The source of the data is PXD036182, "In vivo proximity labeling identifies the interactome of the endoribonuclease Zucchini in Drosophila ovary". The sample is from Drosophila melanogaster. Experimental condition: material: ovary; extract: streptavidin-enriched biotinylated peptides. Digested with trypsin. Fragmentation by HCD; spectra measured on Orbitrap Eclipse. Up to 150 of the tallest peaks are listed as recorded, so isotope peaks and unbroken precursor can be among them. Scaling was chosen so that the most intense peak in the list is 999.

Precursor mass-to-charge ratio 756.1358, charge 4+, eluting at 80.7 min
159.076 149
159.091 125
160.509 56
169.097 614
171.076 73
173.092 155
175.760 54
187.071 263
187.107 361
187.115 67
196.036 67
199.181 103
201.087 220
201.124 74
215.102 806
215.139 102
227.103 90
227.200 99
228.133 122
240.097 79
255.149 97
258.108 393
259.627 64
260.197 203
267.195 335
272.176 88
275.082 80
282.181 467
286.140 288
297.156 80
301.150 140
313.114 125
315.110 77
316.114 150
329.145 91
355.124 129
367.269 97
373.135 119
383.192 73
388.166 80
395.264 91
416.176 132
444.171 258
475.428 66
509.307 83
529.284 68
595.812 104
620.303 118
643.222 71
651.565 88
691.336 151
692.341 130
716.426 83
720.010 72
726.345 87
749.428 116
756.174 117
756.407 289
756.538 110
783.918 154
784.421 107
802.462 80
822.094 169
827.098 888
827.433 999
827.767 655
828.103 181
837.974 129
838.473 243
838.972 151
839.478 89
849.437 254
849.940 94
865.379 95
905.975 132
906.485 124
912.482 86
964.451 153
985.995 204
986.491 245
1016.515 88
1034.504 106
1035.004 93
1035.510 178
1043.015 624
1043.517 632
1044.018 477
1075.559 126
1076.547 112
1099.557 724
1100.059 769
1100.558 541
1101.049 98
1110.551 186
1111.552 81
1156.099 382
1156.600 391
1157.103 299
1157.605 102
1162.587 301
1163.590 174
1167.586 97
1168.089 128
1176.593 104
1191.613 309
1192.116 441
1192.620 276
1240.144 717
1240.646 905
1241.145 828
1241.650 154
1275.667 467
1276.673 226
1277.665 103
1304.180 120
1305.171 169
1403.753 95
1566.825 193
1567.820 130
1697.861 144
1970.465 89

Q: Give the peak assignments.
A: y2 at 260.20, y6 at 749.43, y7 at 912.48, y8 at 1075.56, y9 at 1162.59, y10 at 1275.67, y11 at 1403.75, y12 at 1566.83, y12(2+) at 783.92, y13 at 1697.86, y13(2+) at 849.44, y14(2+) at 905.98, y15(2+) at 986.00, y16(2+) at 1043.02, y17(2+) at 1099.56, y18(2+) at 1156.10, y19(2+) at 1191.61, y20(2+) at 1240.14, y20(3+) at 827.10, y22(2+) at 1304.18, b2 at 215.10, b3 at 286.14, b11-NH3 at 1034.50, a2 at 187.11, int DA-CO at 159.08, int AP at 169.10, int AE-CO at 173.09, int DA at 187.07, int AE at 201.09, int LS at 201.12, int LN at 228.13, int AEG-H2O at 240.10, int AEG at 258.11, int NC[Carbamidomethyl] at 275.08, int PAL at 282.18, int GAPA at 297.16, int DAE at 316.11, int AEGA at 329.15, int DAEG at 373.14, int LNC[Carbamidomethyl] at 388.17, int PALL at 395.26, int PALLN at 509.31, y12(2+) 13C at 784.42, y20(3+) 13C at 827.43, y20(3+) 13C2 at 827.77, y20(3+) 13C3 at 828.10, y13(2+) 13C at 849.94, y15(2+) 13C at 986.49, y16(2+) 13C at 1043.52, y16(2+) 13C2 at 1044.02, y17(2+) 13C at 1100.06, y17(2+) 13C2 at 1100.56, y18(2+) 13C at 1156.60, y18(2+) 13C2 at 1157.10, y18(2+) 13C3 at 1157.61, y9 13C at 1163.59, y19(2+) 13C at 1192.12, y19(2+) 13C2 at 1192.62, y20(2+) 13C at 1240.65, y20(2+) 13C2 at 1241.15, y20(2+) 13C3 at 1241.65, y10 13C at 1276.67, y12 13C at 1567.82

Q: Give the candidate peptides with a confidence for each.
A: VDAEGAPALLNC[Carbamidomethyl]LMYKLSYYRFGELK
Probability: 99%